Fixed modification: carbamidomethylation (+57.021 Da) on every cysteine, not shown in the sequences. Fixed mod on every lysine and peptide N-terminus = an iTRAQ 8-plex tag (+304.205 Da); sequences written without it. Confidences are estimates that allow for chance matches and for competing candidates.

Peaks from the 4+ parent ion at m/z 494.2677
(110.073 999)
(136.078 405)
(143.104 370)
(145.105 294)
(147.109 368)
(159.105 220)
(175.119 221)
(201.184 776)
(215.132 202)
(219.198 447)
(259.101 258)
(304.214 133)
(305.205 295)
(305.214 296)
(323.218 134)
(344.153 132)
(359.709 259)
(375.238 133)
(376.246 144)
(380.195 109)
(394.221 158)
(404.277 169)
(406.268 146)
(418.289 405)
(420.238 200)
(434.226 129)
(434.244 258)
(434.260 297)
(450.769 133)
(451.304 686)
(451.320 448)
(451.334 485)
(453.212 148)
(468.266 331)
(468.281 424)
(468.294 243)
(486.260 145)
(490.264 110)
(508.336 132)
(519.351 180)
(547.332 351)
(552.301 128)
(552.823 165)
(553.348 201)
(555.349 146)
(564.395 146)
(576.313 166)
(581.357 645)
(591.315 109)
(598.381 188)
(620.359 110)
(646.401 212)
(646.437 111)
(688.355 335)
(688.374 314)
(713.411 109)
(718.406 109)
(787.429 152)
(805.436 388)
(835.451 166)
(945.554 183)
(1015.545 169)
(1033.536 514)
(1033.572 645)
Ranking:
#1 YLHSLDVEDFK, 0.99
Molecular formula: C77[13C]14H140N20[15N]2O26 | Theoretical neutral mass: 1973.0720 Da | Mass error: -15.3 ppm | Matched intensity: 33% | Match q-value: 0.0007 | Neutral mass: 1973.042 Da | Order not fixed by the main ion series: L5-D6, V7-E8
Marked peaks: 451.320 is y1; 598.381 is y2; 713.411 is y3; 468.281 is b1; 581.357 is b2; 718.406 is b3; 359.709 is b3²⁺; 805.436 is b4; 1033.572 is b6; 576.313 is y7-H2O²⁺; 688.355 is y9-H2O²⁺; 787.429 is b4-H2O; 394.221 is b4-H2O²⁺; 450.769 is b5-H2O²⁺; 1015.545 is b6-H2O; 110.073 is immonium H; 136.078 is immonium Y

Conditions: The specimen is from Arachis hypogaea. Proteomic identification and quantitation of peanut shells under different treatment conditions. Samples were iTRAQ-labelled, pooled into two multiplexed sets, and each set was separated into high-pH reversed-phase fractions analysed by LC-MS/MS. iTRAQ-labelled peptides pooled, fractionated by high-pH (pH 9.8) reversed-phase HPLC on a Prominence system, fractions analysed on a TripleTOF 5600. Cleavage enzyme: trypsin. Mass spectrometer: TripleTOF 5600.